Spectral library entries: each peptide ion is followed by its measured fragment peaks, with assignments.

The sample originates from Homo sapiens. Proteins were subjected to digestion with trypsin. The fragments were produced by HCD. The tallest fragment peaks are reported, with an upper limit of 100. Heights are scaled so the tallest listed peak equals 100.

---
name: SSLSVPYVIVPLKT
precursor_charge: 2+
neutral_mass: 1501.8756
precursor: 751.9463
mz: [110.0715, 115.0866, 120.0809, 129.0660, 129.1023, 130.0862, 133.0432, 136.0756, 141.1023, 143.1179, 147.0761, 147.1124, 157.0607, 158.0921, 159.0916, 159.1126, 169.0970, 169.1334, 171.1125, 173.1280, 175.0713, 175.1188, 181.0973, 183.1126, 183.1491, 185.1282, 185.1651, 187.1076, 187.1439, 197.1285, 201.1231, 211.1075, 211.1442, 213.0865, 213.1598, 215.1385, 221.1284, 229.1183, 230.0762, 233.1283, 240.1452, 242.1499, 242.1857, 243.1338, 244.0922, 248.1604, 249.1229, 251.1493, 256.1292, 261.1234, 270.1447, 276.1334, 280.1288, 282.1807, 288.1554, 290.1135, 298.1396, 302.4899, 307.1400, 308.1236, 310.2127, 325.1504, 339.1659, 339.2387, 343.1609, 351.2014, 357.1527, 357.1766, 360.1913, 361.2451, 369.2155, 375.1862, 378.1657, 410.2411, 411.2235, 420.2244, 428.2497, 438.2340, 438.3079, 440.2859, 445.2809, 456.2453, 458.2971, 459.2588, 473.2377, 473.2759, 528.2845, 544.3492, 557.3665, 572.3436, 662.3230, 669.4004, 670.4485, 769.5150, 782.4802, 977.5524, 1011.6172, 1029.6344, 1128.7021, 1215.7285]
ab: [45, 5, 57, 7, 96, 8, 5, 40, 9, 10, 13, 6, 4, 7, 8, 8, 10, 5, 7, 9, 32, 11, 7, 8, 13, 4, 19, 12, 5, 9, 23, 4, 20, 4, 15, 8, 8, 8, 6, 11, 11, 4, 7, 15, 5, 34, 15, 6, 7, 32, 59, 4, 6, 9, 11, 9, 7, 6, 10, 4, 4, 25, 19, 36, 13, 5, 6, 99, 74, 4, 4, 22, 11, 5, 4, 5, 12, 18, 5, 7, 10, 20, 100, 10, 4, 67, 7, 8, 19, 46, 6, 4, 5, 6, 4, 5, 4, 68, 5, 6]
ann: [null, null, null, null, null, null, null, "imm. Y", null, null, "a(2)", null, "b(2)-H2O", null, null, null, null, null, null, null, "b(2)", null, null, null, null, null, null, null, null, null, null, null, null, null, null, null, null, null, null, null, null, null, null, null, null, "y(2)", null, null, null, null, "b(3)-H2O", null, null, null, "b(3)", null, null, null, null, null, "IVP internal", null, null, "PLK internal", null, null, null, "b(4)-H2O", "VPY internal", "y(3)", null, "b(4)", null, null, null, null, null, null, "VPLK internal", "y(4)-H2O", null, "b(5)-H2O", "y(4)", "VPYV internal", null, "PYVI internal", null, null, "y(5)", "PYVIV internal", null, "PYVIVP internal", "y(6)", "y(7)", null, null, "y(9)-H2O", "y(9)", "y(10)", "y(11)"]
Reliability: 99%

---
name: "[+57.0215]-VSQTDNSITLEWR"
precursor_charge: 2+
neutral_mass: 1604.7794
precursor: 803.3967
mz: [116.7335, 120.0810, 126.0552, 129.1022, 130.1456, 136.0757, 138.0550, 143.1178, 153.8500, 158.0925, 159.0916, 171.0766, 171.1128, 173.1286, 175.1189, 178.0533, 181.0975, 188.1395, 198.0873, 198.1237, 199.1078, 202.1186, 216.0977, 216.1341, 226.1186, 230.1132, 244.1289, 260.1948, 263.1864, 276.3513, 281.1590, 287.1358, 299.1715, 302.4932, 309.1550, 354.1772, 361.1978, 372.1873, 406.2028, 414.1633, 442.1576, 473.2361, 490.2029, 490.2392, 511.1780, 529.1872, 588.2624, 603.3251, 625.3397, 704.3724, 713.5024, 817.4551, 866.4489, 904.4931, 991.4687, 1018.5321, 1039.8385, 1114.7307, 1133.5620, 1217.5807, 1218.5820, 1234.6044, 1344.6498, 1345.6407, 1362.6600, 1431.6802, 1432.6770, 1449.6962]
ab: [1, 3, 1, 100, 1, 4, 3, 13, 1, 2, 2, 1, 3, 1, 10, 1, 1, 1, 1, 5, 10, 1, 5, 9, 6, 2, 10, 1, 1, 1, 1, 1, 1, 2, 1, 6, 19, 3, 1, 1, 1, 2, 1, 7, 2, 1, 2, 6, 2, 13, 1, 6, 2, 6, 2, 10, 1, 1, 7, 1, 2, 13, 1, 3, 7, 3, 3, 7]
ann: [null, null, null, "a(1)", null, null, null, null, null, "y(1)-NH3", "imm. W", null, null, null, "y(1)", null, null, null, "SQ-H2O internal", null, null, "QT-CO internal", "SQ internal", "a(2)", "b(2)-H2O", "QT internal", "b(2)", null, null, null, null, null, null, null, null, "b(3)-H2O", "y(2)", "b(3)", null, null, null, "b(4)", null, "y(3)", null, null, "b(5)", "y(4)", null, "y(5)", null, "y(6)", null, "y(7)", null, "y(8)", null, null, "y(9)", "y(10)-NH3", "y(10)-NH3 iso1", "y(10)", "y(11)-H2O", "y(11)-NH3", "y(11)", "b(12)", "y(12)-NH3", "y(12)"]
Reliability: 85%

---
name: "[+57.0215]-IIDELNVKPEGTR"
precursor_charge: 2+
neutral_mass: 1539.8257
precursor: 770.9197
mz: [110.0714, 115.0867, 120.0807, 129.1021, 130.0861, 136.0755, 136.7084, 143.1177, 147.1126, 171.0756, 175.1190, 176.0197, 178.0153, 178.0528, 183.1123, 185.1644, 201.1220, 210.0250, 211.1798, 213.1590, 215.1372, 228.1340, 228.1705, 245.0761, 256.2015, 284.1961, 299.7346, 300.1333, 302.5024, 333.1873, 354.1999, 358.1625, 379.5281, 399.2233, 405.6823, 419.5011, 528.2664, 553.8602, 559.2822, 562.4125, 641.3480, 687.3765, 705.3539, 755.3877, 755.9615, 786.4440, 855.4608, 900.4922, 938.4507, 939.4523, 1013.5720, 1035.9008, 1142.6072, 1153.6021, 1239.6353, 1240.6239, 1257.6375, 1259.6298, 1268.9052, 1370.7181]
ab: [6, 2, 4, 12, 3, 4, 2, 100, 2, 2, 4, 8, 3, 4, 4, 6, 3, 3, 4, 3, 2, 3, 3, 3, 43, 10, 2, 2, 3, 9, 2, 3, 2, 14, 2, 2, 12, 2, 28, 2, 4, 15, 2, 4, 2, 9, 3, 17, 2, 3, 6, 2, 8, 2, 2, 4, 27, 2, 3, 7]
ann: [null, null, null, null, null, null, null, "a(1)", null, null, "y(1)", null, null, null, null, null, null, null, null, null, null, "LN internal", "VK internal", "DE internal", "a(2)", "b(2)", null, null, null, "y(3)", null, "IDE internal", null, "b(3)", null, null, "b(4)", null, "y(5)", null, "b(5)", "y(6)", null, "b(6)", null, "y(7)", null, "y(8)", null, null, "y(9)", null, "y(10)", null, "y(11)-H2O", "y(11)-NH3", "y(11)", null, null, "y(12)"]
Reliability: 85%